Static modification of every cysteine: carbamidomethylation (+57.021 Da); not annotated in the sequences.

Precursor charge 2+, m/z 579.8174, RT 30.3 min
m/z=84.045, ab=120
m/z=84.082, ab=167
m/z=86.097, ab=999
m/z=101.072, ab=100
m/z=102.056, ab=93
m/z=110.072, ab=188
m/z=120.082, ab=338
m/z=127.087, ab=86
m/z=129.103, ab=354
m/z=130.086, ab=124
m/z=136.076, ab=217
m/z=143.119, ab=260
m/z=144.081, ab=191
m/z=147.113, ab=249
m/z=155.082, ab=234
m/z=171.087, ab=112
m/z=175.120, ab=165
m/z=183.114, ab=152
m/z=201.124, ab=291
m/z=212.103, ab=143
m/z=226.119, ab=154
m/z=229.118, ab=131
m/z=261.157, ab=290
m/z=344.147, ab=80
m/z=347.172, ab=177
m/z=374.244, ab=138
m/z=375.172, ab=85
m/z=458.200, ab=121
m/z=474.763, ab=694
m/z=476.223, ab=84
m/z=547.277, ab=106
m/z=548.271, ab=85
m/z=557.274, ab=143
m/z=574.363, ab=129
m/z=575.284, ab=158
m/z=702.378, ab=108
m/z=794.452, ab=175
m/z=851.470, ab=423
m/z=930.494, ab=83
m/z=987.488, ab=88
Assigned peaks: y1+ at 147.113, y2+ at 261.157, y3+ at 374.244, y5+ at 574.363, y7+ at 794.452, y8+ at 851.470, y9++ at 474.763, y1-H2O+ at 129.103, y1-NH3+ at 130.086, y9-H2O+ at 930.494, b4-H2O+ at 347.172, a1+ at 84.045, a2+ at 183.114, internal PG-CO at 127.087, internal PG at 155.082, internal TV at 201.124, internal PGG at 212.103, internal PGGY at 375.172, internal PGGYTV at 575.284, immonium K-NH3 at 84.082, immonium L/I at 86.097, immonium Q at 101.072, immonium Y at 136.076
Peptide: (pyro)-QVPGGYTVINK
How sure: firm, 99%
Modified residues: cyclisation to pyroglutamate on the N-terminus | Formula: C53H83N13O16 | Calculated mass: 1157.6081 Da | Error: +10.5 ppm | Cleavages seen: 7 of 10 | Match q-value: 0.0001 | Protein match: Homogentisate 1,2-dioxygenase (HGD, Q93099) | Organism: Homo sapiens | Order taken from the database: Q1-V2, G5-Y6, T7-V8

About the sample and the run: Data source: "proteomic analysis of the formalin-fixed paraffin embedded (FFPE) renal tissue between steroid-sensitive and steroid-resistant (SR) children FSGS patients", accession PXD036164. Organism of origin: Homo sapiens. Conditions of this sample: material: kidney biopsy, formalin-fixed paraffin-embedded; clinical group: focal segmental glomerulosclerosis (children). Protein digestion was performed with trypsin. Acquisition details: instrument Q Exactive HF, fragmentation HCD.